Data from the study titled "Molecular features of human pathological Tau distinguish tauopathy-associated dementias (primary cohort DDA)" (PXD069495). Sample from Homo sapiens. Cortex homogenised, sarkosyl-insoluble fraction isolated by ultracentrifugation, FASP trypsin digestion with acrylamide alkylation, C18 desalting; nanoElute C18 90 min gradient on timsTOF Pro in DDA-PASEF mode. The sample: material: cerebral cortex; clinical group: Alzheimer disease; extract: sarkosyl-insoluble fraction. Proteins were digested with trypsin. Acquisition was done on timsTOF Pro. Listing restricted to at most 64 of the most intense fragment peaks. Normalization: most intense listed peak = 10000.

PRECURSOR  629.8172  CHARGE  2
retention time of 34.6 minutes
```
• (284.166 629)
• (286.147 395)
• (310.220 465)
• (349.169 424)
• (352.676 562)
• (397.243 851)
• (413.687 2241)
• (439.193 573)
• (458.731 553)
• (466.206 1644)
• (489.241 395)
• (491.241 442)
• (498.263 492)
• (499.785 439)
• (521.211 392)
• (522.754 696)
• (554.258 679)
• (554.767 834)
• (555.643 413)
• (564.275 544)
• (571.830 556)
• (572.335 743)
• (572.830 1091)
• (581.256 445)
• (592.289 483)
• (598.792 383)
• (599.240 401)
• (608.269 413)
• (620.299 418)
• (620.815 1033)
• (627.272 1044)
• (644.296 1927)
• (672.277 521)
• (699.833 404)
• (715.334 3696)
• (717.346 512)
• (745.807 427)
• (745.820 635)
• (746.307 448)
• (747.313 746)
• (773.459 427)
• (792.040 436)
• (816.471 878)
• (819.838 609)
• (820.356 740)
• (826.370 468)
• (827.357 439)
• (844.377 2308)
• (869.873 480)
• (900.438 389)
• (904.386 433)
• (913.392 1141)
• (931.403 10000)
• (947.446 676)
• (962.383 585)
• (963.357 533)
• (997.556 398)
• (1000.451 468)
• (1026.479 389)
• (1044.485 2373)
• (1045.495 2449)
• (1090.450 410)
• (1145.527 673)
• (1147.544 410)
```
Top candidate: LTLSEAH(+15.99)AAC(+71.04)R (confidence 90%)
Mods: oxidation on H7 and propionamide on C10 | Formula: C51H87N17O18S | Calculated monoisotopic mass: 1257.6136 Da | Intensity explained: 60% | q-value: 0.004 | Protein match: Hyaluronan and proteoglycan link protein 2 (HAPLN2, Q9GZV7) | Location: 256-266 | Protein's organism: Homo sapiens
Peak assignments: y2 (349.169); b4-H2O (397.243); y7-H2O++ (413.687); y8++ (466.206); y4 (491.241); y9++ (522.754); y10-H2O++ (564.275); parent-H2O++ (620.815); y5-NH3 (627.272); y5 (644.296); y6 (715.334); y7-H2O (826.370); y7-NH3 (827.357); y7 (844.377); y8-H2O (913.392); y8 (931.403); y9-H2O (1026.479); y9 (1044.485); y9 isotope (1045.495); y10 (1145.527)